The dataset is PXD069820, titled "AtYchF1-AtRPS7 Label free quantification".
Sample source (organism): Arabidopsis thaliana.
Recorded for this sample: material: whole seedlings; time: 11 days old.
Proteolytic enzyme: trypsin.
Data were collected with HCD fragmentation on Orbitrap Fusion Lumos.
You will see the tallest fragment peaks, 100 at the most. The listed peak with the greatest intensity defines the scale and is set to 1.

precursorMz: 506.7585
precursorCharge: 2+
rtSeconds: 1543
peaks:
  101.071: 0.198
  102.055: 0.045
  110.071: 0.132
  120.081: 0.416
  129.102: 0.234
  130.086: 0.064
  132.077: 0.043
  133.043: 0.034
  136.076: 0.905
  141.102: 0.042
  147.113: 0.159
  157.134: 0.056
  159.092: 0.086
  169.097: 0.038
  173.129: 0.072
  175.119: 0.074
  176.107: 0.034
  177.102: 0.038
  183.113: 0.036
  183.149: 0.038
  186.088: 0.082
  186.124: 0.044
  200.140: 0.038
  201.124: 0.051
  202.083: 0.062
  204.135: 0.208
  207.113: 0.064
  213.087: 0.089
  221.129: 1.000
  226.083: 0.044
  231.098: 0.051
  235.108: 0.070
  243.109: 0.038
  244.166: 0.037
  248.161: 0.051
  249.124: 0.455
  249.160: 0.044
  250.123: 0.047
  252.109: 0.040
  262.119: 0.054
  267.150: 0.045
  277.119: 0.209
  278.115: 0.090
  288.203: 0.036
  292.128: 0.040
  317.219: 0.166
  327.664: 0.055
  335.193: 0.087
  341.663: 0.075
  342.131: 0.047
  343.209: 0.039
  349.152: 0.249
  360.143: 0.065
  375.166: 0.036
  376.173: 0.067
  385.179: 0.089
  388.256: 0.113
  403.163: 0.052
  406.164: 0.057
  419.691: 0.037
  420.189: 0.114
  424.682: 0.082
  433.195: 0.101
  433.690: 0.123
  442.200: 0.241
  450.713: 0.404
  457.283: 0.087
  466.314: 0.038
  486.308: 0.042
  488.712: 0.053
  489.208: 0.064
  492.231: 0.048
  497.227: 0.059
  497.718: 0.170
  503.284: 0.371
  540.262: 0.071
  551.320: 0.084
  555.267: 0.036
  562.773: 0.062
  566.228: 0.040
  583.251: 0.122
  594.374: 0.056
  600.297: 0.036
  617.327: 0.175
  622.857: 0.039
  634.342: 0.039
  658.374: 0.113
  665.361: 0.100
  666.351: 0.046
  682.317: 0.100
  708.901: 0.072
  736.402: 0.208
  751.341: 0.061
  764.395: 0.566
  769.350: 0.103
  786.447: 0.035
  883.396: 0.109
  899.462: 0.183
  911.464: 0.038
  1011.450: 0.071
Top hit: TFFNPASTK (prob. 99%)
Modifications: none
Calculated mass: 1011.5025 Da
Precursor mass error: -0.1 ppm
Backbone bonds with an ion: 7 of 8
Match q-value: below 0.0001
Annotated peaks:
- 147.11: y1 +K
- 248.16: y2 +T
- 335.19: y3 +S
- 503.28: y5 +PA
- 617.33: y6 +N
- 764.40: y7 +F
- 911.46: y8 +F
- 249.12: b2 +TF
- 129.10: y1-H2O
- 130.09: y1-NH3
- 600.30: y6-NH3
- 221.13: a2
- 120.08: imm. F
Likely co-fragmented peptide: KDHSDVSNQLYANYAIGK, charge 4, m/z 506.50; its peaks: y2 204.14, y3 317.22, y4 388.26, y5 551.32, b5 583.25, y6 665.36, b6 682.32, y7 736.40, b7 769.35, b8 883.40, y8 899.46, b9 1011.45